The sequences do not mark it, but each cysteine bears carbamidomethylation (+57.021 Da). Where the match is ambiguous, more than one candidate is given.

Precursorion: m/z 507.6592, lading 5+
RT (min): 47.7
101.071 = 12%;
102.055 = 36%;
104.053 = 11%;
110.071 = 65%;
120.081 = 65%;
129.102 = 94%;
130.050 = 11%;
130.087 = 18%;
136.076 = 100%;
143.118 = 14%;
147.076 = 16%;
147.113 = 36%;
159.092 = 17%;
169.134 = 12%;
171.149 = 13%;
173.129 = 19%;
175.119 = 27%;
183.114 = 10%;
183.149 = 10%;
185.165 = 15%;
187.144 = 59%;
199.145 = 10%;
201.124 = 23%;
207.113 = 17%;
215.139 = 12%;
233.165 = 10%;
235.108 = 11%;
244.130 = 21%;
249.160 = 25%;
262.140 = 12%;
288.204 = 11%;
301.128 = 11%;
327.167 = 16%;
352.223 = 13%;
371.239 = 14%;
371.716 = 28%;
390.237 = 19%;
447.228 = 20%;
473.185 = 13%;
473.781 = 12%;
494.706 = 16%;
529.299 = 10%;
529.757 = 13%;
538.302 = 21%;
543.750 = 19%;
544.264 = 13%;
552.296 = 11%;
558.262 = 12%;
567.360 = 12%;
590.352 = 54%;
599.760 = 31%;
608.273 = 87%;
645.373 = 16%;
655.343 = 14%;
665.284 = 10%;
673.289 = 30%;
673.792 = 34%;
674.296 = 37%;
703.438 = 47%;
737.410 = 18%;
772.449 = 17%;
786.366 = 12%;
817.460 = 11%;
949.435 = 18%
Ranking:
  TREGNDLYHEMIESGVISLKDK (0.99)
Modifications: none | Chemical formula: C108H176N30O38S | Theoretical neutral mass: 2533.2483 Da | Mass error: +4.5 ppm | Explained intensity: 61% | Source protein: ATP synthase subunit beta (F6KMX5) | Location: 138-159 | Neutral mass: 2533.260 Da | Order taken from the database: T1-N5, S14-V16, S18-L19
Labelled peaks:
y1: 147.113
y2: 262.140
y3: 390.237
y5: 590.352
y6: 703.438
y6^2+: 352.223
y9^2+: 473.781
y10^2+: 538.302
b5: 558.262
b6: 673.289
b7: 786.366
b8: 949.435
b9^2+: 543.750
b10^2+: 608.273
b11^2+: 673.792
y1-H2O: 129.102
y1-NH3: 130.087
y2-H2O: 244.130
y10-H2O^2+: 529.299
b10-NH3^2+: 599.760
b11-NH3^2+: 665.284
int(IS-CO): 173.129
int(IS-H2O): 183.114
int(IS): 201.124
int(YH): 301.128
imm(E): 102.055
imm(M): 104.053
imm(H): 110.071
imm(Y): 136.076
b11^2+ iso1: 674.296

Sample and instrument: The digesting enzyme was trypsin. MS instrument: Q Exactive Plus | fragmentation: HCD.